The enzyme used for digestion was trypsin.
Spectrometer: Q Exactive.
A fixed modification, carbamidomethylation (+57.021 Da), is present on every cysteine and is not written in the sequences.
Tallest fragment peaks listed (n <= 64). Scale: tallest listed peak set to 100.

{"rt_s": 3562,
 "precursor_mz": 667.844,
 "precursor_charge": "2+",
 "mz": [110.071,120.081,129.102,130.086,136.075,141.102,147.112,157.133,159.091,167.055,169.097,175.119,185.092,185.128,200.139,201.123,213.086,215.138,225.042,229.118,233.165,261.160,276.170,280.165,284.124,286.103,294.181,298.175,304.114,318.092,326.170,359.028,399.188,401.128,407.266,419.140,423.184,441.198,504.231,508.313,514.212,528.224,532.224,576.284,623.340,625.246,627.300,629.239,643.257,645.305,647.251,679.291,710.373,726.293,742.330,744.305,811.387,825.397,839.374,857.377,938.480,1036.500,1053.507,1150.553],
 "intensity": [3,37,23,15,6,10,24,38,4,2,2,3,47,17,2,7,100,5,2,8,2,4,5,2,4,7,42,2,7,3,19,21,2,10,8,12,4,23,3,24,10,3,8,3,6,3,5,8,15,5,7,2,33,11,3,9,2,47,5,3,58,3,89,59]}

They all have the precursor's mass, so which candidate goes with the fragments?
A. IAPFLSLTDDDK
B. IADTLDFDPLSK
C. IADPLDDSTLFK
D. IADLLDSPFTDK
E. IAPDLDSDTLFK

E, namely IAPDLDSDTLFK. b and y ion matches: 4 for A, 3 for B, 9 for C, 3 for D and 11 for E.

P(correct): 99%
Fragment annotation: 120.081 [Imm-F], 129.102 [y1-H2O], 130.086 [y1-NH3], 141.102 [int(AP-CO)], 147.112 [y1], 157.133 [a2], 169.097 [int(AP)], 185.092 [int(PD-CO)], 185.128 [b2], 201.123 [int(DL-CO)], 213.086 [int(PD)], 215.138 [int(TL)], 229.118 [int(DL)], 233.165 [int(LF-CO)], 261.160 [int(LF)], 276.170 [y2-H2O], 284.124 [int(APD)], 286.103 [int(SDT-H2O)], 294.181 [y2], 304.114 [int(SDT)], 318.092 [int(DSD)], 326.170 [int(PDL)], 407.266 [y3], 419.140 [int(DSDT)], 441.198 [int(PDLD)], 508.313 [y4], 623.340 [y5], 643.257 [int(PDLDSD)], 710.373 [y6], 825.397 [y7], 938.480 [y8], 1053.507 [y9], 1150.553 [y10]